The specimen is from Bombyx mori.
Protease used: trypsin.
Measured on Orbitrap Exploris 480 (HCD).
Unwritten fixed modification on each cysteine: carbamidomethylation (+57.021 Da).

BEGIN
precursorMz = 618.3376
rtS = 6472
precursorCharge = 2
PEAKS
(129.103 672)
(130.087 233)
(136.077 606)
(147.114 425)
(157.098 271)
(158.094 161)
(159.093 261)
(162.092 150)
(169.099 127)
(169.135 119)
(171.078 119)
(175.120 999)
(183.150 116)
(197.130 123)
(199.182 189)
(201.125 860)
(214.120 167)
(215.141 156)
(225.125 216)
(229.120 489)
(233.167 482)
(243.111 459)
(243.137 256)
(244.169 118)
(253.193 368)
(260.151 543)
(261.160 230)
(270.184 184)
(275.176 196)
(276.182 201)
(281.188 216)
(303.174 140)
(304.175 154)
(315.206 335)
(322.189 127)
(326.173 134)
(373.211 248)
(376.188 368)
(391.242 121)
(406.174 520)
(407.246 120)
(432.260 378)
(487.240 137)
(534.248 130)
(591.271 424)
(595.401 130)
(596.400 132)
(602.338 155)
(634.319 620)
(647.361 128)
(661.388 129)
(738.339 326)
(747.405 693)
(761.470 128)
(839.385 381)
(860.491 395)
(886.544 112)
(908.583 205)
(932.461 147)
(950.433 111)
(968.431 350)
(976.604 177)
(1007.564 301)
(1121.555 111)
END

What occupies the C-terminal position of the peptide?
It is arginine (R).

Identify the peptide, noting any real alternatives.
DIFLLSDGSLR
How sure: 99%

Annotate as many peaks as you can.
y1 at 175.12 | a2 at 201.13 | y7 at 747.41 | y6 at 634.32 | b2 at 229.12 | y8 at 860.49 | y4 at 432.26 | b3 at 376.19 | y9 at 1007.56 | y1-NH3 at 158.09

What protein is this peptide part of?
BTB domain-containing protein (101737144, A0A8R1WHS2), residues 128 to 138.

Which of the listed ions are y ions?
y1, y4, y6, y7, y8 and y9.